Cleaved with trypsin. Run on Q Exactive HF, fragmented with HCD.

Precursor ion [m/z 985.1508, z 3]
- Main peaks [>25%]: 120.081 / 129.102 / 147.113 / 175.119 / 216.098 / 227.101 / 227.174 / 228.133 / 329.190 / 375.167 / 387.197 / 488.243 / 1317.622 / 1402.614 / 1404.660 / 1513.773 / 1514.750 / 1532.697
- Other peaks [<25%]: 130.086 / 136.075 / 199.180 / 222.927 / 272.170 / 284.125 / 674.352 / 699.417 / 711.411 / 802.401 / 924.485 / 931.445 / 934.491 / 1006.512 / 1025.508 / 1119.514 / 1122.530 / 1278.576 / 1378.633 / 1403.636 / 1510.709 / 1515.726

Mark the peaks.
175.119,y1 +R
387.197,y3 +PD
488.243,y4 +T
674.352,y6 +SV
802.401,y7 +Q
931.445,y8 +E
1119.514,y10 +ST
1317.622,y12 +PT
1404.660,y13 +S
1532.697,y14 +Q
228.133,b2 +VQ
375.167,b3 +M(ox)
924.485,b8
199.180,int(LL-CO)
216.098,int(QS)
227.101,int(PE)
227.174,int(LL)
284.125,int(GPE)

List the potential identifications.
VQM(ox)PEPLLTGPEIQSPTSTEQSVTPDR [very strong]

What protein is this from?
Mediator of DNA damage checkpoint protein 1 (Mdc1, Q5PSV9), residues 1090 to 1116.

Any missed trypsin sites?
The peptide contains none.